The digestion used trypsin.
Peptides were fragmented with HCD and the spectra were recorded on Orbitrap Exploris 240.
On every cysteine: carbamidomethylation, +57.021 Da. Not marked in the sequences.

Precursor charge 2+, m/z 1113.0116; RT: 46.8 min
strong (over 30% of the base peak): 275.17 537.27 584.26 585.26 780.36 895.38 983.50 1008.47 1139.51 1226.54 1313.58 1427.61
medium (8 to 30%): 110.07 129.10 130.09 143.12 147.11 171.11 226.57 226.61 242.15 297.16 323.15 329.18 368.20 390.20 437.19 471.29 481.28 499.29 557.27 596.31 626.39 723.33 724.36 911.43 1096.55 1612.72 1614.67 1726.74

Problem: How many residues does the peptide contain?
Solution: 23 amino acid residues.

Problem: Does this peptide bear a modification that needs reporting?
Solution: No, nothing to report.

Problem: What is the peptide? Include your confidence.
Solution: GLASGLNGQNSSMIDGGEFDGAK
ID confidence: confident
Other contenders: none in contention

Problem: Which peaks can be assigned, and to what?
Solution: y1 (147.11), y3 (275.17), y4 (390.20), y5 (537.27), y7 (723.33), y8 (780.36), y9 (895.38), y10 (1008.47), y11 (1139.51), y12 (1226.54), y13 (1313.58), y14 (1427.61), y17 (1726.74), b2 (171.11), b3 (242.15), b4 (329.18), b6 (499.29), y1-H2O (129.10), y1-NH3 (130.09), b5-H2O (368.20), b6-H2O (481.28), b7-NH3 (596.31), a2 (143.12), a6 (471.29)

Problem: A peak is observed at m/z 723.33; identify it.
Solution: The peak at m/z 723.33 comes from y7, that is, the last 7 residues (GEFDGAK), charge 1+.

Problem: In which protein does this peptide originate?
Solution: Protochlorophyllide reductase C, chloroplastic (PORC, O48741), residues 252 to 274 (shared; other genes: 1).